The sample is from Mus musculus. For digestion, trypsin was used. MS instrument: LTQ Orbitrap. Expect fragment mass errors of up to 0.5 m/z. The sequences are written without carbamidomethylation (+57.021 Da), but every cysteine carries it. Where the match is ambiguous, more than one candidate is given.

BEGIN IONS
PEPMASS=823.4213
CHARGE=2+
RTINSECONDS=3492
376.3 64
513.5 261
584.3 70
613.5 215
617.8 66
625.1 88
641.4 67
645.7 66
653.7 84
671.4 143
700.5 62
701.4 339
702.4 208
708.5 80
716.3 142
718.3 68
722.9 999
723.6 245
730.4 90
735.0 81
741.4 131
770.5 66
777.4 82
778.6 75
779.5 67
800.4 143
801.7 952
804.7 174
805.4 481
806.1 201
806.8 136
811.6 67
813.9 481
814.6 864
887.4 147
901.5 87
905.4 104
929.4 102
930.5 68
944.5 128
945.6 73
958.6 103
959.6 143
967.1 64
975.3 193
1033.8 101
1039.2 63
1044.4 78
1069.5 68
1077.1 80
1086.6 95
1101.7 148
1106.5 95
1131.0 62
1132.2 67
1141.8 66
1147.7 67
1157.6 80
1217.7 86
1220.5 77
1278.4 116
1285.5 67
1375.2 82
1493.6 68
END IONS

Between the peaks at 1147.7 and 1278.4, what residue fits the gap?
The interval measures 130.7 and matches methionine (M), residue mass 131.0.

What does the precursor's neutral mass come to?
The value is 1644.828 Da, the product of (m/z − 1.00728) and 2.

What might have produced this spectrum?
VDTILEFSQNMNTK(+6.02)
Probability correct: 0.90

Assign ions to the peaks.
y5+ = 613.5, b6+ = 671.4, y12++ = 716.3, y6+ = 741.4, b7-H2O+ = 800.4, p-H2O++ = 814.6, b8-H2O+ = 887.4, b8+ = 905.4, y8+ = 975.3, b10+ = 1147.7, y10+ = 1217.7, b11+ = 1278.4, b13+ = 1493.6

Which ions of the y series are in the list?
y5, y6, y8, y10 and y12.